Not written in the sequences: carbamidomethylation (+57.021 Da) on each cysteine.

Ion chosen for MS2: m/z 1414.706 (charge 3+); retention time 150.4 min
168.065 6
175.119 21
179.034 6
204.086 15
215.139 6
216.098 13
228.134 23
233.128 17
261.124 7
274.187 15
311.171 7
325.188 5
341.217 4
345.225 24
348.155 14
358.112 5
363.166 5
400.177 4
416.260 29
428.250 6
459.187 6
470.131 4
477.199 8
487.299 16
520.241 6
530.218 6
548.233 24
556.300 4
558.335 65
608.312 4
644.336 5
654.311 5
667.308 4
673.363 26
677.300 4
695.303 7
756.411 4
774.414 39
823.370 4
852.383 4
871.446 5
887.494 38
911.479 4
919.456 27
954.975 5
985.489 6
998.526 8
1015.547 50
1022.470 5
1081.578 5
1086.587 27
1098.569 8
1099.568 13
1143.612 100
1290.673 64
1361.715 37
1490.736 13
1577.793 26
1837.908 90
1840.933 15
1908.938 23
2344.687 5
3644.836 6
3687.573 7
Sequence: VQLSQSLDNLQQYAQTTSQSLAPYSEAFGAQLTDAAAAVR (confidence 0.99)
Mods: none
Intensity explained: 83%
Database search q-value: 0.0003
Source protein: Apolipoprotein A-I (APOA1, B5XBH3)
Taxon: Salmo salar
Annotated peaks:
- 1143.612: y12
- 1837.908: y18
- 558.335: y6
- 1290.673: y13
- 1015.547: y10
- 774.414: y8
- 887.494: y9
- 1361.715: y14
- 416.260: y4
- 919.456: y18²⁺
- 1086.587: y11
- 1577.793: y16
- 673.363: y7
- 548.233: int PYSEA
- 345.225: y3
- 228.134: b2
- 1908.938: y19
- 175.119: y1
- 233.128: int PY-CO
- 487.299: y5
- 274.187: y2
- 348.155: int PYS
- 216.098: int SQ
- 998.526: y10-NH3
- 1098.569: b10
- 477.199: int PYSE
- 695.303: int PYSEAF
- 261.124: int PY
- 428.250: b4
- 215.139: int LT
- 985.489: b9
- 871.446: b8
- 954.975: y19²⁺
- 363.166: int QYA
- 341.217: b3
- 556.300: b5

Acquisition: Source species: Salmo salar. Experimental condition: material: blood plasma. Proteins were digested with trypsin. Instrument | Q Exactive.